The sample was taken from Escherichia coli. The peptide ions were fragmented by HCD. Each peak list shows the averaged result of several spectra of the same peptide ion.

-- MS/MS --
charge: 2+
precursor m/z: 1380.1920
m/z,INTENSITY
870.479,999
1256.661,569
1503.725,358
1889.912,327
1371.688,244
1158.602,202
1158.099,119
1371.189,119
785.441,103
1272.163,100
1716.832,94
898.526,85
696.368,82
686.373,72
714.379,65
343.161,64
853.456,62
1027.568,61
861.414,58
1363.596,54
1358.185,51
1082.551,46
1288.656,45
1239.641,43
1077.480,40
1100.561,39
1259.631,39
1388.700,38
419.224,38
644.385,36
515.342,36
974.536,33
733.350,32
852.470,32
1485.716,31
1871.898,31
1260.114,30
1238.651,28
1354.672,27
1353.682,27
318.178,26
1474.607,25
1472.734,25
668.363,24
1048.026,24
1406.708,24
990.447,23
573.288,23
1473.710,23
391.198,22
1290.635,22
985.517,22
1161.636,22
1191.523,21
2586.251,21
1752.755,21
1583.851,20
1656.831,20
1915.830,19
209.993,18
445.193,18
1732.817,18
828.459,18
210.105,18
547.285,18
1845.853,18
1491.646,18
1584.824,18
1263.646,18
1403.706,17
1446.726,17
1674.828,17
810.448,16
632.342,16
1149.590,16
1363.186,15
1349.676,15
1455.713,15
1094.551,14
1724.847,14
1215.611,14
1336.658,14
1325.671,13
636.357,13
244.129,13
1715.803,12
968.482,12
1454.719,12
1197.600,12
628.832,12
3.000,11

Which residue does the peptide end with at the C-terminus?
Arginine, i.e. R.

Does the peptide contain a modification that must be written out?
Yes, specifically deamidation on N13.

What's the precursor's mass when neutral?
It comes to 2758.369 Da, via (m/z − 1.00728) × 2.

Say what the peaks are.
- 515.34: y4
- 644.39: y5 +E
- 870.48: y7 +PE
- 1256.66: y11
- 1371.69: y12 +N[Deamidated]
- 1472.73: y13 +T
- 1732.82: y15 +ME
- 1158.10: y20 2+
- 1215.61: y21 2+ +D
- 1272.16: y22 2+ +L
- 445.19: b4
- 573.29: b5 +K
- 686.37: b6 +L
- 785.44: b7 +V
- 898.53: b8 +I
- 1027.57: b9 +E
- 1158.60: b10 +M
- 1388.70: b12 +ET
- 1503.73: b13 +N[Deamidated]
- 1889.91: b17
- 852.47: y7-H2O
- 853.46: y7-NH3
- 968.48: y8-NH3
- 1238.65: y11-H2O
- 1239.64: y11-NH3
- 1353.68: y12-H2O
- 1354.67: y12-NH3
- 1454.72: y13-H2O
- 1455.71: y13-NH3
- 1715.80: y15-NH3
- 1149.59: y20-NH3 2+
- 1263.65: y22-NH3 2+
- 668.36: b6-H2O
- 1485.72: b13-H2O
- 1871.90: b17-H2O
- 1371.19: precursor-H2O 2+
- 244.13: internal-DK
- 696.37: internal-PEEAIR

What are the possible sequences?
TDLDKLVIEMETN[Deamidated]GTIDPEEAIRR (confidence 99%)